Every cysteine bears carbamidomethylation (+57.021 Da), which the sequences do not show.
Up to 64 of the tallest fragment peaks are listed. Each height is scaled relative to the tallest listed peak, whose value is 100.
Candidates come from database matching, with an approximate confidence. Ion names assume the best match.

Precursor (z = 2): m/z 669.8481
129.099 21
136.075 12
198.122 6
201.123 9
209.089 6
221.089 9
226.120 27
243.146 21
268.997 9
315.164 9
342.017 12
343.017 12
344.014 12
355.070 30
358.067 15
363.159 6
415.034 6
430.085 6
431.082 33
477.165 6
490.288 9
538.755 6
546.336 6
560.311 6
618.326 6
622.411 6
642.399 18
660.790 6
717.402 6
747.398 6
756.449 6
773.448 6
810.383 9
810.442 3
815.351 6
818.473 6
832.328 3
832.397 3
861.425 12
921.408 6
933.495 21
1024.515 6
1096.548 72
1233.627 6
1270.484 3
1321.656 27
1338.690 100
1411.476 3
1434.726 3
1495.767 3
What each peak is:
* 490.29 = y4
* 717.40 = y6 +NI
* 818.47 = y7 +T
* 933.50 = y8 +D
* 1096.55 = y9 +Y
* 243.15 = b2 +NK
* 226.12 = b2-NH3
* 832.40 = b7-NH3
* 1338.69 = precursor
* 136.08 = imm. Y
Possible identities:
1. NKYDTNITIEK - 0.99
Modifications: none
Chemical formula: C58H95N15O21
Monoisotopic mass: 1337.6827 Da
Cleavages seen: 5 of 10
Measured neutral mass: 1337.682 Da

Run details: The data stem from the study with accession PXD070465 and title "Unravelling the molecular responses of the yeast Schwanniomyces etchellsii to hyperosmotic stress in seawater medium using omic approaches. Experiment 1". The sample: organism: Schwanniomyces etchellsii; strain: CECT 11406; material: yeast cells. Protease used: trypsin. Instrument: TripleTOF 6600+.